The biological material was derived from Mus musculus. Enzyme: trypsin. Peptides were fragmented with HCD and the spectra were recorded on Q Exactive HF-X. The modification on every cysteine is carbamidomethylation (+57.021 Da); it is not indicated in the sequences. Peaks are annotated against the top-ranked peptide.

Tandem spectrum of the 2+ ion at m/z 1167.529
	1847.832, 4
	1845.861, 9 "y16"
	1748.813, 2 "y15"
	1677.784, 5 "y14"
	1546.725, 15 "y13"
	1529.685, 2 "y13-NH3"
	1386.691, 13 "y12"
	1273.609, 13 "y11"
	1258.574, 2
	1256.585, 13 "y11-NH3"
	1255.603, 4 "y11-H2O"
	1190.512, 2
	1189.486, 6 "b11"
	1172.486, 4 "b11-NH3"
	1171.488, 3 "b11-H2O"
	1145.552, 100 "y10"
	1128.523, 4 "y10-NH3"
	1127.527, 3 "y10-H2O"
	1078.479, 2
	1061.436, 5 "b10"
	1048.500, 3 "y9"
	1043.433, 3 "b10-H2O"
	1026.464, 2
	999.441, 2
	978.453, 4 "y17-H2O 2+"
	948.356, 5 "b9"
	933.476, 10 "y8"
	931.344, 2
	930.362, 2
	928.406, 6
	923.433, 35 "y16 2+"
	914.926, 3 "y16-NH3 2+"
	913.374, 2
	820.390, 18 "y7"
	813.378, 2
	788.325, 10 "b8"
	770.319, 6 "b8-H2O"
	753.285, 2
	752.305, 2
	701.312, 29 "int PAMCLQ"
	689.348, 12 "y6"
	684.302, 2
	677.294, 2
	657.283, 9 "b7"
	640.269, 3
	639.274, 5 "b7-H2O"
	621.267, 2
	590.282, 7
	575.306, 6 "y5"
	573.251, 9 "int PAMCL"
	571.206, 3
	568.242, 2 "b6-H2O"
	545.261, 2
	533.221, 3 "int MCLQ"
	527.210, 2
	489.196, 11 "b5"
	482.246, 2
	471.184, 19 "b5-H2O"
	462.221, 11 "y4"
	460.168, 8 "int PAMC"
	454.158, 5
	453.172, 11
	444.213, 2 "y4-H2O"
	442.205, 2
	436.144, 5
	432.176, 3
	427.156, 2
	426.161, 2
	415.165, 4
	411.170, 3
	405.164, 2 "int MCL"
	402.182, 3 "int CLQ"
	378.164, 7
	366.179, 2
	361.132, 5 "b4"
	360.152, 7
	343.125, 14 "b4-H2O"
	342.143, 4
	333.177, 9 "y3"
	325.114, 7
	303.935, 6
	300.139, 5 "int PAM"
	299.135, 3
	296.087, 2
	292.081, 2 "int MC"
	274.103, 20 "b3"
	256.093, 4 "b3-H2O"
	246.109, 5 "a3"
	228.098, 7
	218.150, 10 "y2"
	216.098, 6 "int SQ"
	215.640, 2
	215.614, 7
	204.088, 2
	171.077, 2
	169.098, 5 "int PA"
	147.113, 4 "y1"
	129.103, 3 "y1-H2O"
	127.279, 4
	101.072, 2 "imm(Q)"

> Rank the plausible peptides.
DGTSQPAMCLQPDIMNLEDAK
Posterior probability: 0.99

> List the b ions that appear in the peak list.
b3, b4, b5, b7, b8, b9, b10 and b11.